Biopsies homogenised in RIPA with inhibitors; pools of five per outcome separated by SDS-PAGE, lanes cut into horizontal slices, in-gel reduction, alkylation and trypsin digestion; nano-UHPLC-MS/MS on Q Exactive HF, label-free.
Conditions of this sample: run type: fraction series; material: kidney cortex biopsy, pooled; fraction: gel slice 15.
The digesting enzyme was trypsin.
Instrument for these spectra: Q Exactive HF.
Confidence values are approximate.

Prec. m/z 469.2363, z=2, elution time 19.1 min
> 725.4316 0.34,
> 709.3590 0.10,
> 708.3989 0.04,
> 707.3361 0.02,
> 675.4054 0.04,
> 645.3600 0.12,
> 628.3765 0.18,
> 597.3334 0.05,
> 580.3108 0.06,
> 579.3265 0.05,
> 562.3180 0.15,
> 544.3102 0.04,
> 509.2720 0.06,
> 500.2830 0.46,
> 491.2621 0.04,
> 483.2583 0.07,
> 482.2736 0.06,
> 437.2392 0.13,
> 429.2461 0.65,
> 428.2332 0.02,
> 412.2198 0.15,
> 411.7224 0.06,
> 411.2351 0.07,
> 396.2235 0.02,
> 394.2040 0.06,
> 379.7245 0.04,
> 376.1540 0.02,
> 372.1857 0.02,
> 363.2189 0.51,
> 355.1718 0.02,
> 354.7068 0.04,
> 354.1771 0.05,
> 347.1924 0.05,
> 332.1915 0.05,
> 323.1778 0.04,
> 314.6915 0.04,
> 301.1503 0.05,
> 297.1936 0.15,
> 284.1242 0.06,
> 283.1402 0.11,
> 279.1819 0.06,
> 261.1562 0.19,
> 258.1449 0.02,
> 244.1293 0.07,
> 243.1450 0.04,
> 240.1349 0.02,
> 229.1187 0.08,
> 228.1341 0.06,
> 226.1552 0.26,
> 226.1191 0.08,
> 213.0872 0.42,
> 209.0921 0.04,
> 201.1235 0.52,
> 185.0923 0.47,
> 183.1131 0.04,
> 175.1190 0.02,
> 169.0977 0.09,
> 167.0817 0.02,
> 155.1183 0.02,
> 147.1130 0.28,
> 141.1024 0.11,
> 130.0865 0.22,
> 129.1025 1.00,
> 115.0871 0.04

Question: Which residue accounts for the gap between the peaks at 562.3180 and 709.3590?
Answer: The residue mass of methionine (M) with oxidation is 147.0354, which matches the gap of 147.0410.

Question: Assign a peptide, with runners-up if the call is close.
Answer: DLM(+15.99)SKAEK
Match confidence: 99%
Runners-up: none found

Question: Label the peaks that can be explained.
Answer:
| m/z | ion |
|---|---|
| 129.1025 | y1-H2O |
| 201.1235 | a2 |
| 147.1130 | y1 |
| 130.0865 | y1-NH3 |
| 562.3180 | y5 |
| 437.2392 | prec-CH4SO^2 |
| 645.3600 | y6-CH4SO |
| 709.3590 | y6 |
| 229.1187 | b2 |
| 411.7224 | y7^2 |
| 347.1924 | y3 |
| 379.7245 | y7-CH4SO^2 |
| 544.3102 | y5-H2O |
| 258.1449 | y2-H2O |
| 376.1540 | b3 |

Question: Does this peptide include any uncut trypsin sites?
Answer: 1 altogether: after K5.